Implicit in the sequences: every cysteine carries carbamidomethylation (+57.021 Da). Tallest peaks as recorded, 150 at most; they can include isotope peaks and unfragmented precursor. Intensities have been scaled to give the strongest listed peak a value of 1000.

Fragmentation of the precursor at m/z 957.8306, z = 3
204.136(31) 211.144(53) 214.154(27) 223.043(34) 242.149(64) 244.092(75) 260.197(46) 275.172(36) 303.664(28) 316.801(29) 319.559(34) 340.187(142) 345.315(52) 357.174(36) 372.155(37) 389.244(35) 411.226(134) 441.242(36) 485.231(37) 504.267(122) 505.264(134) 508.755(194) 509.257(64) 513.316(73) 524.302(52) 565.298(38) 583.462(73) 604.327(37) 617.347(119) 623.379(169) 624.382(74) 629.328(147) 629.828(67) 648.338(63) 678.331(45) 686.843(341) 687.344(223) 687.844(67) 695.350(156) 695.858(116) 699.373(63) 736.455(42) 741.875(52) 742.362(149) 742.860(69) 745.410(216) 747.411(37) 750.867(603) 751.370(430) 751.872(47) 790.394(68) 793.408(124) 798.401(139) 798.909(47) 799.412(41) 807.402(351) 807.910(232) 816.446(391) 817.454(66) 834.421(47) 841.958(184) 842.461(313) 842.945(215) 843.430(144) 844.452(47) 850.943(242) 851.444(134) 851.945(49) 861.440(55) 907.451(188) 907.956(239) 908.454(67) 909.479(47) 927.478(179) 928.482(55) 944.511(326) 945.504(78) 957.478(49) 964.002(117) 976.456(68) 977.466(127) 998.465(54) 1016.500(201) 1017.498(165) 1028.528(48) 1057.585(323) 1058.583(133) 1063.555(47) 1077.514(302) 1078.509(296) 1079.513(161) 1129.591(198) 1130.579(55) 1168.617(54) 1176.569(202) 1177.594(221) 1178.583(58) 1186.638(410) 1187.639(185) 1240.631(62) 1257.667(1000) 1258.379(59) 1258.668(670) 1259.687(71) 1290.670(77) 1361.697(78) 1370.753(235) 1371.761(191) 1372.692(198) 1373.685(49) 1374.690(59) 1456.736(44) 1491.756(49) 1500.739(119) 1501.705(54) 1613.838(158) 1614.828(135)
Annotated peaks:
| m/z | ion |
|---|---|
| 260.197 | y2 |
| 389.244 | y3 |
| 504.267 | y4 |
| 617.347 | y5 |
| 745.410 | y6 |
| 816.446 | y7 |
| 944.511 | y8 |
| 1057.585 | y9 |
| 1186.638 | y10 |
| 1370.753 | y12 |
| 513.316 | b4 |
| 699.373 | b6 |
| 1016.500 | b9 |
| 508.755 | b9++ |
| 1129.591 | b10 |
| 565.298 | b10++ |
| 1257.667 | b11 |
| 629.328 | b11++ |
| 1372.692 | b12 |
| 686.843 | b12++ |
| 1500.739 | b13 |
| 750.867 | b13++ |
| 1613.838 | b14 |
| 807.402 | b14++ |
| 842.945 | b15++ |
| 907.451 | b16++ |
| 964.002 | b17++ |
| 1063.555 | b19++ |
| 927.478 | y8-NH3 |
| 1168.617 | y10-H2O |
| 1240.631 | b11-NH3 |
| 678.331 | b12-NH3++ |
| 741.875 | b13-H2O++ |
| 742.362 | b13-NH3++ |
| 798.401 | b14-H2O++ |
| 834.421 | b15-NH3++ |
| 214.154 | int(LQ-CO) |
| 242.149 | int(LQ) |
| 244.092 | int(QD) |
| 372.155 | int(QDQ) |
| 509.257 | b9++ iso1 |
| 629.828 | b11++ iso1 |
| 687.344 | b12++ iso1 |
| 687.844 | b12++ iso2 |
| 742.860 | b13-NH3++ iso1 |
| 751.370 | b13++ iso1 |
| 751.872 | b13++ iso2 |
| 798.909 | b14-H2O++ iso1 |
| 799.412 | b14-H2O++ iso2 |
| 807.910 | b14++ iso1 |
| 817.454 | y7 iso1 |
| 907.956 | b16++ iso1 |
| 908.454 | b16++ iso2 |
| 928.482 | y8-NH3 iso1 |
| 1017.498 | b9 iso1 |
| 1058.583 | y9 iso1 |
| 1187.639 | y10 iso1 |
| 1258.668 | b11 iso1 |
| 1371.761 | y12 iso1 |
| 1373.685 | b12 iso1 |
| 1374.690 | b12 iso2 |
| 1614.828 | b14 iso1 |
Match: RKLDGETTDLQDQIAELQAQIDELK isolated at M+1, fairly high, 90%
Share of listed intensity explained: 67% | Bond coverage: 17 of 24 | Species: Homo sapiens | Precursor neutral mass: 2870.470 Da (M+1 peak) | Residues whose order the peaks leave open: R1-D4, G5-E6, T7-D9, L24-K25

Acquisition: Derived from Homo sapiens. Sample details: run type: fraction series; strain: MHCC97H; material: cells; health: hepatocellular carcinoma; method: Q Exactive, data-dependent LC-MS/MS; fraction: fraction 7. Method used for fragmentation: HCD.